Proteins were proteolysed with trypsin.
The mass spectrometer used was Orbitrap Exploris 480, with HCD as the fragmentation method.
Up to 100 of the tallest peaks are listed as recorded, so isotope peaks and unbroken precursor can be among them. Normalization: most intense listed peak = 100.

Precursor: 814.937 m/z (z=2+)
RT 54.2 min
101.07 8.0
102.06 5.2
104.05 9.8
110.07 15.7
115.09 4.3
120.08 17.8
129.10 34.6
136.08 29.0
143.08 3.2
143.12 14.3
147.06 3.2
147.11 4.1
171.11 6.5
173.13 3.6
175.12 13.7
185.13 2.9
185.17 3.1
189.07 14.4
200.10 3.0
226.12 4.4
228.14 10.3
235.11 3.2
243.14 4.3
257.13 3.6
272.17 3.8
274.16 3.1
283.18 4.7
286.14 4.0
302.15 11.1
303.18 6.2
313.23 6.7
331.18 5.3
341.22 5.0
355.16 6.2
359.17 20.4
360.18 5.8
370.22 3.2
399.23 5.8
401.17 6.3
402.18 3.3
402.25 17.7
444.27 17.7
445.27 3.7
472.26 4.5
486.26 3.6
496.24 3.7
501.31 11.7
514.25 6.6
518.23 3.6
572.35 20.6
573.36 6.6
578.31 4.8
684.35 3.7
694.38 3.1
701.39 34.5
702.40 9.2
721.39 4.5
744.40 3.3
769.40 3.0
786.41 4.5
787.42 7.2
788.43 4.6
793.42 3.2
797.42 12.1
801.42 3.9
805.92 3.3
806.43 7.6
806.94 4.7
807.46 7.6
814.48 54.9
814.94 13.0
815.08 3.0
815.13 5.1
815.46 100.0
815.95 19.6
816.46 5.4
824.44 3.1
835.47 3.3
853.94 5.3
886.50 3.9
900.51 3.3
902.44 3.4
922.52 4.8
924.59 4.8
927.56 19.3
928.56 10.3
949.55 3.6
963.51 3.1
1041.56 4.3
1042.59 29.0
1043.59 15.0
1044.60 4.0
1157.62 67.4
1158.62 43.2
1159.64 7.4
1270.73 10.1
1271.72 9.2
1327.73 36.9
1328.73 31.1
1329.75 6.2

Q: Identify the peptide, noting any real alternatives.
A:
#1 MGIGIDDILEAVVQR (confidence 99%)

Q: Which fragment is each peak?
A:
175.12 → y1+
303.18 → y2+
402.25 → y3+
501.31 → y4+
572.35 → y5+
701.39 → y6+
927.56 → y8+
1042.59 → y9+
1157.62 → y10+
1327.73 → y12+
189.07 → b2+
302.15 → b3+
359.17 → b4+
472.26 → b5+
399.23 → y7-NH3++
274.16 → a3+
331.18 → a4+
444.27 → a5+
814.94 → precursor++
143.12 → int GI-CO
171.11 → int GI
228.14 → int VQ
286.14 → int GID
341.22 → int GIGI
401.17 → int GIDD
101.07 → imm(Q)
102.06 → imm(E)
104.05 → imm(M)
360.18 → b4+ 13C
445.27 → a5+ 13C
573.36 → y5+ 13C
702.40 → y6+ 13C
928.56 → y8+ 13C
1043.59 → y9+ 13C
1044.60 → y9+ 13C2
1158.62 → y10+ 13C
1328.73 → y12+ 13C

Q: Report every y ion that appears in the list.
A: y1, y2, y3, y4, y5, y6, y8, y9, y10 and y12.

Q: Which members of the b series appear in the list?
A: b2, b3, b4 and b5.

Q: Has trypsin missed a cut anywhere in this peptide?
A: There are none.